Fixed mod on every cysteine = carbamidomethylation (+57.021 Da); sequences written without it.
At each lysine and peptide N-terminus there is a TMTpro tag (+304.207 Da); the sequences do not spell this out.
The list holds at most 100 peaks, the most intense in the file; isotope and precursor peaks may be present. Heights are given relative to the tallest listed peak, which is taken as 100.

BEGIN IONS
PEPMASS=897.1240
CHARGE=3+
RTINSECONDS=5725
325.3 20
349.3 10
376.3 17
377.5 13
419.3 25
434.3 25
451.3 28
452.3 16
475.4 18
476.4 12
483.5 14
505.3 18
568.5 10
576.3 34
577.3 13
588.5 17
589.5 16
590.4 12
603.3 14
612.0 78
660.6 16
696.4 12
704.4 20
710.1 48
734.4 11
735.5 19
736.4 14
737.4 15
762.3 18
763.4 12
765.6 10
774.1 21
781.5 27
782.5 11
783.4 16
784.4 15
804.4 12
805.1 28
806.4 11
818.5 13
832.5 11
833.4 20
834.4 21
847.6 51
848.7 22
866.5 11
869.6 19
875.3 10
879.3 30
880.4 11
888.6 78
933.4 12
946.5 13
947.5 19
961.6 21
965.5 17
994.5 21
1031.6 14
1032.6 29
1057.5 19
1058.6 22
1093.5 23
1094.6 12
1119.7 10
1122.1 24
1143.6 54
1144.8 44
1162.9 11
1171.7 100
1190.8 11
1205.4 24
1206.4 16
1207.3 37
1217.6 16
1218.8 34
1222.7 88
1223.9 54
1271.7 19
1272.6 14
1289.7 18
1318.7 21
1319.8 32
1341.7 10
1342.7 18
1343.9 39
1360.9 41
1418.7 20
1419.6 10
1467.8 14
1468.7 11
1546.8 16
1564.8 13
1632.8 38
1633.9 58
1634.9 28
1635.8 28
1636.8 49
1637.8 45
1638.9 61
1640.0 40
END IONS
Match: NPSTNFQEPVQPLTQQQVAQM
Reliability: probable, 90%
Modified residues: only the fixed ones
Formula: C110[13C]7H186N30[15N]2O38S
Theoretical neutral mass: 2688.3502 Da
Mass error: -0.0 ppm
Bond coverage: 13 of 20
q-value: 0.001
From protein: Spermidine synthase (SRM, P19623)
Location: 254-274
Protein's organism: Homo sapiens
Residues whose order the peaks leave open: P2-S3, T4-N5, P12-L13, Q17-V18, A19-M21
Interpreted peaks: y3 at 349.3, b1 at 419.3, y5 at 576.3, y5 isotope at 577.3, b3 at 603.3, b8++ at 612.0, y6 or b4 at 704.4, b10++ at 710.1, b11++ at 774.1, b5 at 818.5, y7 at 832.5, b13++ at 879.3, y8 at 933.4, b6-H2O at 947.5, b6 at 965.5, b7 at 1093.5, b7 isotope at 1094.6, y10 at 1143.6, b8 at 1222.7, b8 isotope at 1223.9, y11 at 1271.7, y11 isotope at 1272.6, b9 at 1319.8, b10 at 1418.7, b10 isotope at 1419.6, y13 at 1467.8, y13 isotope at 1468.7, b11 at 1546.8

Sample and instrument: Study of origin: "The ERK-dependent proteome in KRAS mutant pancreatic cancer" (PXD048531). The sample was obtained from Homo sapiens. The proteins had been digested by trypsin. Instrument: Orbitrap Fusion Lumos, CID. MS2 resolution: low (0.5 m/z tolerance).